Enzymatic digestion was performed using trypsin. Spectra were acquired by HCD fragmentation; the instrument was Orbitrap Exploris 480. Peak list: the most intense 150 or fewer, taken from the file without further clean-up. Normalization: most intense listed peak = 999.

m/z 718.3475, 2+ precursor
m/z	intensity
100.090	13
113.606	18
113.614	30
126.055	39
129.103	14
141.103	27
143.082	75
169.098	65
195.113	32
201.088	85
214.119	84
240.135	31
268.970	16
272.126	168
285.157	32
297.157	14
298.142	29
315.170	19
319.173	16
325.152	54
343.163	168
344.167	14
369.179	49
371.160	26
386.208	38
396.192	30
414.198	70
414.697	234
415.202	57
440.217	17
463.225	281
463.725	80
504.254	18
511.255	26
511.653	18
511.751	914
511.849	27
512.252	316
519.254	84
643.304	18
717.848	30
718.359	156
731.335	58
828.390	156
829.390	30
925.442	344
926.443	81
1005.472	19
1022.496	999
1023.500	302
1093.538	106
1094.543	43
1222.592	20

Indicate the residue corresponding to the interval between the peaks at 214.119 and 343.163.
Peak-to-peak difference 129.044; matches glutamate (E), residue mass 129.043.

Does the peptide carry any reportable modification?
No, nothing to report.

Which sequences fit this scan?
AAAEAPPPPDAESGR
Conf.: 0.99

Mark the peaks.
* 319.173 = y3 +SGR
* 519.254 = y5 +AE
* 731.335 = y7 +PD
* 828.390 = y8 +P
* 414.697 = y8^2
* 925.442 = y9 +P
* 463.225 = y9^2
* 1022.496 = y10 +P
* 511.751 = y10^2
* 1093.538 = y11 +A
* 143.082 = b2 +AA
* 214.119 = b3 +A
* 343.163 = b4 +E
* 414.198 = b5 +A
* 511.255 = b6 +P
* 1005.472 = y10-NH3
* 325.152 = b4-H2O
* 396.192 = b5-H2O
* 315.170 = a4
* 386.208 = a5
* 141.103 = AP-CO internal
* 169.098 = AP internal
* 195.113 = PP internal
* 201.088 = AE internal
* 272.126 = AAE internal
* 298.142 = EAP internal
* 369.179 = AEAP internal
* 344.167 = b4+i
* 415.202 = y8^2+i
* 463.725 = y9^2+i
* 512.252 = y10^2+i
* 829.390 = y8+i
* 926.443 = y9+i
* 1023.500 = y10+i
* 1094.543 = y11+i

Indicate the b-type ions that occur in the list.
b2, b3, b4, b5 and b6.

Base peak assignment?
m/z 1022.496 is labelled y10, which refers to the last 10 residues (PPPPDAESGR), charge 1+.